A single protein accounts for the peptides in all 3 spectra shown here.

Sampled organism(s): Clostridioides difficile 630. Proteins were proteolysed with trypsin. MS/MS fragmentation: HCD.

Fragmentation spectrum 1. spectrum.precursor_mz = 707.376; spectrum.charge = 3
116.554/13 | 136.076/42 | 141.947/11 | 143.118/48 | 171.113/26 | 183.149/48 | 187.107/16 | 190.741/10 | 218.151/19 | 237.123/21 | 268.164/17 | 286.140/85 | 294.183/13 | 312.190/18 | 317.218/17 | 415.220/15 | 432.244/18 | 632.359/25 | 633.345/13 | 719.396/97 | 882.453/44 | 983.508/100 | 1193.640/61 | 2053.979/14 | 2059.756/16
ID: GLDVQATLEPITYSTVDVAK
Probability correct: 99%
Ion assignments: 136.076: Y immonium | 143.118: a2 | 171.113: b2 | 218.151: y2 | 286.140: b3 | 294.183: internal PIT-H2O | 312.190: internal PIT | 317.218: y3 | 415.220: y4-NH3 | 432.244: y4 | 632.359: y6 | 719.396: y7 | 882.453: y8 | 983.508: y9 | 1193.640: y11

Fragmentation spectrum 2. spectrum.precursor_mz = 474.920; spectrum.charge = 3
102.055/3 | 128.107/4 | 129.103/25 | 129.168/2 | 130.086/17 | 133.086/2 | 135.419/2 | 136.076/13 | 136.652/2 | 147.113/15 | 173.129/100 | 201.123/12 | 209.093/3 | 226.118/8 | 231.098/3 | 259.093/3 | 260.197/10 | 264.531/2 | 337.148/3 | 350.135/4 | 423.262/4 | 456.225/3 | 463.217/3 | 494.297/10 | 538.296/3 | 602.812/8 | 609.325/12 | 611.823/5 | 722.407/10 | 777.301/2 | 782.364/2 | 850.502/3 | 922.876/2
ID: SLEENKIDAYIK
Probability correct: 99%
Ion assignments: 102.055: E immonium | 129.103: y1-H2O | 130.086: y1-NH3 | 136.076: Y immonium | 147.113: y1 | 173.129: a2 | 201.123: b2 | 231.098: internal EE-CO | 259.093: internal EE | 260.197: y2 | 350.135: internal DAY | 423.262: y3 | 456.225: b8-H2O++ | 463.217: internal IDAY | 494.297: y4 | 538.296: y9-H2O++ | 602.812: y10-H2O++ | 609.325: y5 | 611.823: y10++ | 722.407: y6 | 850.502: y7

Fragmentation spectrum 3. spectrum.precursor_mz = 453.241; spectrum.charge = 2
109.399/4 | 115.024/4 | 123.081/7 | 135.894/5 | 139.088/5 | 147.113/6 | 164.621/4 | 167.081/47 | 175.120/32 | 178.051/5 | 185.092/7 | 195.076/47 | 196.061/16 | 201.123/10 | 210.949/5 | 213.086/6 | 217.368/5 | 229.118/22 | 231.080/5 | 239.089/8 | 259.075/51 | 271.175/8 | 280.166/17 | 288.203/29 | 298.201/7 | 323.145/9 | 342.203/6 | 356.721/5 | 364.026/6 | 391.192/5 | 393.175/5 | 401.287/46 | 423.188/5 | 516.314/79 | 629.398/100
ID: EM(+15.99)LDILR
Probability correct: 99%
Ion assignments: 175.120: y1 | 201.123: internal LD-CO | 213.086: b2-CH4SO | 229.118: internal LD | 259.075: b2-H2O | 271.175: y2-NH3 | 288.203: y2 | 342.203: internal LDI | 401.287: y3 | 516.314: y4 | 629.398: y5

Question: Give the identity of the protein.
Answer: ABC-type transport system, permease (CD630_16150, Q186H0).

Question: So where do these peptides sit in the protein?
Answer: EMLDILR (13-19), SLEENKIDAYIK (104-115), GLDVQATLEPITYSTVDVAK (163-182).

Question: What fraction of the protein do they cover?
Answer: 6% of the protein: 39 of 686 residues.